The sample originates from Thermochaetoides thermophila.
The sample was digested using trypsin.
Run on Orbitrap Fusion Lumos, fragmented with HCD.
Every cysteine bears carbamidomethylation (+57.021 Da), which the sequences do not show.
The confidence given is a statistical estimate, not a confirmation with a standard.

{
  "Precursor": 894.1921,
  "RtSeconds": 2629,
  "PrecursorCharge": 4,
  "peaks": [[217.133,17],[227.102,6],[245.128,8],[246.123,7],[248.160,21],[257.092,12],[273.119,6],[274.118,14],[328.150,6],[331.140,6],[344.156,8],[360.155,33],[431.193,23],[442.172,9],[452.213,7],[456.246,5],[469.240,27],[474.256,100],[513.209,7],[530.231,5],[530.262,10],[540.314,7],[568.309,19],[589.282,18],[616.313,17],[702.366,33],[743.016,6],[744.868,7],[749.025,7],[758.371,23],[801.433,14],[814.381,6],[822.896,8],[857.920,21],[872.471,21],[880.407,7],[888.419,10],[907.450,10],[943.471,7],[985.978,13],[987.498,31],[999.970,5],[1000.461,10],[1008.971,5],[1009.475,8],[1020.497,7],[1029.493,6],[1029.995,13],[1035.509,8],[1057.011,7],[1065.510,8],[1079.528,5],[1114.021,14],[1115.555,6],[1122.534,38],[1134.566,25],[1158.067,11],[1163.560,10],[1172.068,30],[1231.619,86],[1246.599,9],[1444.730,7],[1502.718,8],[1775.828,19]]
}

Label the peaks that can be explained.
248.160  y(2) +TK
474.256  y(4) +PE
589.282  y(5) +D
702.366  y(6) +L
801.433  y(7) +V
872.471  y(8) +A
987.498  y(9) +D
1134.566  y(10) +F
1231.619  y(11) +P
616.313  y(11)++
1444.730  y(13) +NV
274.118  b(2) +WS
331.140  b(3) +G
530.231  b(5) +QA
1009.475  b(9)
1163.560  b(11) +PG
822.896  b(16)++
1775.828  b(17) +M
888.419  b(17)++
1008.971  b(20)++ +PGS
1065.510  b(21)++ +I
1122.534  b(22)++ +N
1172.068  b(23)++ +V
456.246  y(4)-H2O
442.172  b(4)-NH3
513.209  b(5)-NH3
814.381  b(16)-NH3++
999.970  b(20)-H2O++
1000.461  b(20)-NH3++
1114.021  b(22)-NH3++
246.123  a(2)
217.133  internal PF-CO
227.102  internal PE
245.128  internal PF
273.119  internal SGQ
328.150  internal PET
344.156  internal SGQA
360.155  internal PFD
431.193  internal PFDA
469.240  internal PGSIN
530.262  internal PFDAV
568.309  internal PGSINV

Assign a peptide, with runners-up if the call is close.
WSGQAPEPRPGLSSGHMPGSINVPFDAVLDPETK (99%)